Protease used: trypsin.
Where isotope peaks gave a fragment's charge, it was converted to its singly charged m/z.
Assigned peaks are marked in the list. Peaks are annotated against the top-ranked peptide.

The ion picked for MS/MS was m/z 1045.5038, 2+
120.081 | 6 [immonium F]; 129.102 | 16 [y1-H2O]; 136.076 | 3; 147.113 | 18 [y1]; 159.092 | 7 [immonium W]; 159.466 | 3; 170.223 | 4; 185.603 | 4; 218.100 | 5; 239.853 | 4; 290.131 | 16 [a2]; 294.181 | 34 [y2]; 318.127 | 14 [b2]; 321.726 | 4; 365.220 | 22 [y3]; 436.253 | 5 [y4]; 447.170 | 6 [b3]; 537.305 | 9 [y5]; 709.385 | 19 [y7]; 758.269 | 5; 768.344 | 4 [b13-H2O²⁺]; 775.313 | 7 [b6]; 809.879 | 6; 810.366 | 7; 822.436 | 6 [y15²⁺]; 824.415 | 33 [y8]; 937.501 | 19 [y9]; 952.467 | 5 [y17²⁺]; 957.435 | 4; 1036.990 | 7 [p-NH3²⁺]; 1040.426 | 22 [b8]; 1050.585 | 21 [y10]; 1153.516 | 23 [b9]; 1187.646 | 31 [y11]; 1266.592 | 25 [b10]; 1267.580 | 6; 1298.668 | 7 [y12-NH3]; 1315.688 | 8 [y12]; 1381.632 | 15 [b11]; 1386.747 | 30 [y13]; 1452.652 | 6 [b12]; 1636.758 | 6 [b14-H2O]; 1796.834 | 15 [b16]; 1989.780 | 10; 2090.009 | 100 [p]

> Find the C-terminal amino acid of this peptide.
Lysine (K)

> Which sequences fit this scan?
WMEEQAQHLIDATTAAFK (high, 99%)

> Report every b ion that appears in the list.
b2, b3, b6, b8, b9, b10, b11, b12 and b16.

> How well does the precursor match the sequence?
m/z calculated: 1045.5042. Resulting error: -0.4 ppm.

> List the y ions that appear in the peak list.
y1, y2, y3, y4, y5, y7, y8, y9, y10, y11, y12, y13, y15 and y17.